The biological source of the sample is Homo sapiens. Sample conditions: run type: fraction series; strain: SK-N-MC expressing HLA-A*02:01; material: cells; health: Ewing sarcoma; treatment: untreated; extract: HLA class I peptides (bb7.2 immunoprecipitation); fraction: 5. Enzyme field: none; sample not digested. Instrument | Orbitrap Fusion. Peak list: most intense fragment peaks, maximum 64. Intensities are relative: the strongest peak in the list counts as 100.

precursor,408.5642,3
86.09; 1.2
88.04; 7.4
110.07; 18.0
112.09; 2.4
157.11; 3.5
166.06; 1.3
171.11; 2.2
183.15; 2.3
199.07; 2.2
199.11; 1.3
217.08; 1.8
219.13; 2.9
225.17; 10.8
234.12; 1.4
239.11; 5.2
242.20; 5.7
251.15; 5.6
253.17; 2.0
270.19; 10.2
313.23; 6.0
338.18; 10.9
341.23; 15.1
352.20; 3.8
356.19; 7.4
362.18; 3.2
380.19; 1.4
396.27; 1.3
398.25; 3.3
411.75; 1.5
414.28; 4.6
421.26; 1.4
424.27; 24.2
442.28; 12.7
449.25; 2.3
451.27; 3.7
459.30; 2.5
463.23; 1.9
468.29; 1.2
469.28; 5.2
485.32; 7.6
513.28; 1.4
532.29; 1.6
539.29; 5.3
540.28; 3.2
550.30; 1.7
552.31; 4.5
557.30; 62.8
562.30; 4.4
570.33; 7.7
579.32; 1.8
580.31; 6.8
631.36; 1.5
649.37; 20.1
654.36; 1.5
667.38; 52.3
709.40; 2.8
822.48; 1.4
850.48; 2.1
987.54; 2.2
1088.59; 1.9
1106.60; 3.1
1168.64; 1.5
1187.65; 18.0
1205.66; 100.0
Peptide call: RIATDPTIHTV
ID confidence: near certain, 99%
PTMs: none; Formula: C53H90N16O17; Mass error: +3.1 ppm; Intensity explained: 64%; Backbone bonds with an ion: 9 of 10; Measured neutral mass: 1222.671 Da
Identified fragments: 219.13: y(2)+, 356.19: y(3)+, 469.28: y(4)+, 570.33: y(5)+, 667.38: y(6)+, 270.19: b(2)+, 341.23: b(3)+, 442.28: b(4)+, 557.30: b(5)+, 654.36: b(6)+, 1106.60: b(10)+, 338.18: y(3)-H2O+, 451.27: y(4)-H2O+, 552.31: y(5)-H2O+, 649.37: y(6)-H2O+, 253.17: b(2)-NH3+, 424.27: b(4)-H2O+, 539.29: b(5)-H2O+, 540.28: b(5)-NH3+, 850.48: b(8)-H2O+, 987.54: b(9)-H2O+, 1088.59: b(10)-H2O+, 242.20: a(2)+, 313.23: a(3)+, 414.28: a(4)+, 171.11: internal PT-CO, 199.07: internal TD-H2O, 199.11: internal PT, 217.08: internal TD, 239.11: internal HT, 251.15: internal IH, 352.20: internal TIH, 449.25: internal PTIH, 550.30: internal PTIHT, 86.09: immonium L/I, 88.04: immonium D, 110.07: immonium H, 112.09: immonium R-NH3